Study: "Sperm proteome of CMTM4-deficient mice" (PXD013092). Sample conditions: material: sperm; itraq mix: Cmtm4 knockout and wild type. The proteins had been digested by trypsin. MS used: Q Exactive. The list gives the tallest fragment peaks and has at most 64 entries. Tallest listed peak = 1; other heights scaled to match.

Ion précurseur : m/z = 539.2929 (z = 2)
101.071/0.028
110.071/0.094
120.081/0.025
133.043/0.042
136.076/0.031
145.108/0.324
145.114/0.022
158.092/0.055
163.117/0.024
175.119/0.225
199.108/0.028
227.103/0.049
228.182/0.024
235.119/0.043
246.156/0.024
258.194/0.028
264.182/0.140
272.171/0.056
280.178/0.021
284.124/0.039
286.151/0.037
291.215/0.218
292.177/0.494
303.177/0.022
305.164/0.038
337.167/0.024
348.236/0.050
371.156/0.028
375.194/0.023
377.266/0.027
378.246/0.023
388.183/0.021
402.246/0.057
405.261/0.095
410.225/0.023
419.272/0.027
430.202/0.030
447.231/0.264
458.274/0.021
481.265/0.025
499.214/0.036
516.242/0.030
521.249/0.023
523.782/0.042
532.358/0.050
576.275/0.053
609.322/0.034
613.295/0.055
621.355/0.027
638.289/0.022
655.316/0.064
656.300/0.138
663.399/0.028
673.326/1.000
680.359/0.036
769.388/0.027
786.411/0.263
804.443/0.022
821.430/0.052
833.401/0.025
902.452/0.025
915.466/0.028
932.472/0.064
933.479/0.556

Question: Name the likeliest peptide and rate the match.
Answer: (itraq4)-FIPEGSQR
Match confidence: very high, 99%

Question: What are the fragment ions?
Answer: y1 (175.119); y2 (303.177); y4 (447.231); y5 (576.275); y6 (673.326); y6++ (337.167); y7 (786.411); b1 (292.177); b2 (405.261); y1-NH3 (158.092); y2-NH3 (286.151); y4-NH3 (430.202); y6-H2O (655.316); y6-NH3 (656.300); y7-NH3 (769.388); a1 (264.182); a2 (377.266); PE-CO internal (199.108); PE internal (227.103); PEG internal (284.124); PEGS internal (371.156); PEGSQ internal (499.214); Q immonium (101.071); F immonium (120.081); tag ion (145.108)

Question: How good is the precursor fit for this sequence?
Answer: By calculation the m/z is 539.2941, which means an error of -2.2 ppm.

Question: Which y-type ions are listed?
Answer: y1, y2, y4, y5, y6 and y7.

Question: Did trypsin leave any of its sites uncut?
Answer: Zero.

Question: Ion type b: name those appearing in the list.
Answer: b1 and b2.